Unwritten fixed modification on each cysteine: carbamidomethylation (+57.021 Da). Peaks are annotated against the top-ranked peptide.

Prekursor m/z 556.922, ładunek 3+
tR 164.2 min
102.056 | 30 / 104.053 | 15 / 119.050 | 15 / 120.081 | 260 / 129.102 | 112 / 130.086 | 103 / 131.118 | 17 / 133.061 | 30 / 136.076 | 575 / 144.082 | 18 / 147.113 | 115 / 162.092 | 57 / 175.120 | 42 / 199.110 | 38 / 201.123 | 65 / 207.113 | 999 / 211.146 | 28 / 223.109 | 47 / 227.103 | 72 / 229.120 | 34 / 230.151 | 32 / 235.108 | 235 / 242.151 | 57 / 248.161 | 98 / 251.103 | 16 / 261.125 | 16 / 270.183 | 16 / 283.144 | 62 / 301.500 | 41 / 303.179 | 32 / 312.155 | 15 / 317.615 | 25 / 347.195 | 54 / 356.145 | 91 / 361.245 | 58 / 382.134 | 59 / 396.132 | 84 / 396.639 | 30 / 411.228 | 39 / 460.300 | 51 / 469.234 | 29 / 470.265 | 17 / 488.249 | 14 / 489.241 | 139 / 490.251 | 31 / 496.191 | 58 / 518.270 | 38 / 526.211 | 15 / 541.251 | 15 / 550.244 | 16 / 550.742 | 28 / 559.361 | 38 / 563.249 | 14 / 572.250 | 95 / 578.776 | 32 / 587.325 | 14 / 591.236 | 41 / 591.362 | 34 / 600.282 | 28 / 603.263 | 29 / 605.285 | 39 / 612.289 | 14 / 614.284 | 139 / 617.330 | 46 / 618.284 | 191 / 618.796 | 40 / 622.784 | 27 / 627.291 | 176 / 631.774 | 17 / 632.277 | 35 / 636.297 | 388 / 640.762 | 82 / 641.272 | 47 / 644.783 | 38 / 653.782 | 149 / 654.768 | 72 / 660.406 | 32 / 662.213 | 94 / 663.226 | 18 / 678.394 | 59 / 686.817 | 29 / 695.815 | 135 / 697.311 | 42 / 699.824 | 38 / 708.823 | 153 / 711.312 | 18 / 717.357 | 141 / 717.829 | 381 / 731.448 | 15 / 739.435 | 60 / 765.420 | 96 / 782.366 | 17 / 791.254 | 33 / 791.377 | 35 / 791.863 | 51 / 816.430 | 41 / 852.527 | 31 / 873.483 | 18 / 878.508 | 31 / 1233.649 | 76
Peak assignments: y1 (147.113); y2 (248.161); y3 (361.245); y5 (591.362); y6 (678.394); y7 (765.420); y8 (878.508); y11++ (636.297); y12++ (717.829); b2 (235.108); b5 (662.213); b6 (791.254); y1-H2O (129.102); y1-NH3 (130.086); y2-H2O (230.151); y11-H2O++ (627.291); y12-H2O++ (708.823); y13-H2O++ (782.366); a2 (207.113); int IS (201.123); int YP (261.125); immonium E (102.056); immonium M (104.053); immonium F (120.081); immonium Y (136.076)
Candidate sequences:
1) SFYPEEISSMVLTK plus a calcium ion in place of two protons (+37.947 Da), site not determined (90%)
Precursor neutral mass: 1667.744 Da

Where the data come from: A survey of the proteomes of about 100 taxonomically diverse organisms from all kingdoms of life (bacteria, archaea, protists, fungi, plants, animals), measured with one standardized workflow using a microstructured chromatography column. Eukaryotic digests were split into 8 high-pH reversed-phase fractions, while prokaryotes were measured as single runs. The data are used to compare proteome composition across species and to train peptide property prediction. Experimental condition: organism: Gallus gallus; fraction: high-pH fraction 7. Digestion of the proteins employed trypsin. How were the spectra acquired? On Q Exactive, using HCD.